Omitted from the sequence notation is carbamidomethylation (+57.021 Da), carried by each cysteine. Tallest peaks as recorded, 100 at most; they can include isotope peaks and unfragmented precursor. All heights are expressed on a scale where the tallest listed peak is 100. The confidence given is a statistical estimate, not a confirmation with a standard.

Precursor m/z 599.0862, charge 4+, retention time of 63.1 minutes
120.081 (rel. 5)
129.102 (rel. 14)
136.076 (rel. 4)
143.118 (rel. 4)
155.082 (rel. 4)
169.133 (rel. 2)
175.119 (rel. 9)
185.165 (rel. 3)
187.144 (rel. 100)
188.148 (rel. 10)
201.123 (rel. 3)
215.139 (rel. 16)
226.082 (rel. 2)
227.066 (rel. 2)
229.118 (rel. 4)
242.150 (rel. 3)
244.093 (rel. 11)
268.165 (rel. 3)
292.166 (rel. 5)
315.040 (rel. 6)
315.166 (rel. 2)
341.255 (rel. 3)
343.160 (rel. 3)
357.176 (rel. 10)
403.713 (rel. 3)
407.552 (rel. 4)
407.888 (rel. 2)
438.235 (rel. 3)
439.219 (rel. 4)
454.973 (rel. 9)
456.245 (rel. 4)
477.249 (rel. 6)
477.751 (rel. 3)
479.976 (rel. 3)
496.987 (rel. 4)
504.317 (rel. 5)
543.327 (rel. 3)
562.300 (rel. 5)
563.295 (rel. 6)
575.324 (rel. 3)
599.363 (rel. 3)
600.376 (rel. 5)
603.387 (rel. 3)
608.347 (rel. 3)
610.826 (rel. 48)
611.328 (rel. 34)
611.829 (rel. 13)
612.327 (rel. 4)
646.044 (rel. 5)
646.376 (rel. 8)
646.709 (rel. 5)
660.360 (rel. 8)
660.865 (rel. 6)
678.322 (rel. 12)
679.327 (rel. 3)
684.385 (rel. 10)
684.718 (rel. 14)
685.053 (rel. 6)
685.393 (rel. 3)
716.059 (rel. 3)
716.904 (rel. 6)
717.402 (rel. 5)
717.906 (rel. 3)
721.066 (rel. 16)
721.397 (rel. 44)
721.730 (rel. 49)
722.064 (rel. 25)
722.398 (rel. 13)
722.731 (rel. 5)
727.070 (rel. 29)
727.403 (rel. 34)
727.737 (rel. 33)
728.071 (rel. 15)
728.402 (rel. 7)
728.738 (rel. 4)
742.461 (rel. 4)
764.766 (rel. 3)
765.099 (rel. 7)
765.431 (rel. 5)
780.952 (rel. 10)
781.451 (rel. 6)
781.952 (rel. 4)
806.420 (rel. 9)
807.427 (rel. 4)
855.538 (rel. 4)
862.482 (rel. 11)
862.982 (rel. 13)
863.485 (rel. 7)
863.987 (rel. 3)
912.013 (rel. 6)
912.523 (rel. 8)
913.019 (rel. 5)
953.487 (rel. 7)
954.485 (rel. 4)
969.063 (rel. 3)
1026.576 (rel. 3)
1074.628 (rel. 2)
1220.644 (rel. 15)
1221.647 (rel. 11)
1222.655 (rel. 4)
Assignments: 120.081 (imm. F), 136.076 (imm. Y), 155.082 (internal PG), 175.119 (y1), 187.144 (a2), 188.148 (a2 13C), 201.123 (internal DI-CO), 215.139 (b2), 229.118 (internal DI), 242.150 (internal LQ), 244.093 (internal QD), 268.165 (internal PGL), 292.166 (internal YK), 341.255 (internal KLV), 357.176 (internal LQD), 403.713 (y6++), 407.552 (y10+++), 407.888 (y10+++ 13C), 456.245 (internal QDIV), 477.249 (y7++), 477.751 (y7++ 13C), 504.317 (internal IVYK), 543.327 (internal PGLFK), 562.300 (y9++), 563.295 (y4), 575.324 (y14+++), 608.347 (y15+++), 610.826 (y10++), 611.328 (y10++ 13C), 611.829 (y10++ 13C2), 612.327 (y10++ 13C3), 646.044 (y16+++), 646.376 (y16+++ 13C), 646.709 (y16+++ 13C2), 660.360 (y11++), 660.865 (y11++ 13C), 678.322 (y5), 679.327 (y5 13C), 684.385 (y17+++), 684.718 (y17+++ 13C), 685.053 (y17+++ 13C2), 685.393 (y17+++ 13C3), 716.904 (y12++), 717.402 (y12++ 13C), 717.906 (y12++ 13C2), 727.070 (y18+++), 727.403 (y18+++ 13C), 727.737 (y18+++ 13C2), 728.071 (y18+++ 13C3), 764.766 (y19+++), 765.099 (y19+++ 13C), 765.431 (y19+++ 13C2), 780.952 (y13++), 781.451 (y13++ 13C), 781.952 (y13++ 13C2), 806.420 (y6), 807.427 (y6 13C), 862.482 (y14++), 862.982 (y14++ 13C), 863.485 (y14++ 13C2), 863.987 (y14++ 13C3), 912.013 (y15++), 953.487 (y7), 954.485 (y7 13C), 1074.628 (b9), 1220.644 (y10), 1221.647 (y10 13C), 1222.655 (y10 13C2)
Ranking:
#1 TLQDIVYKLVPGLFKDEMKR (very high, 99%)
Chemical formula: C110H181N27O30S; Precursor mass error: -1.3 ppm; Source protein: Polycomb group RING finger protein 2 (PCGF2, P35227); Organism: Homo sapiens; Neutral mass: 2392.316 Da

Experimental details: Species of origin: Homo sapiens. Peptides were generated by digestion with trypsin. Note that fragmentation was by HCD.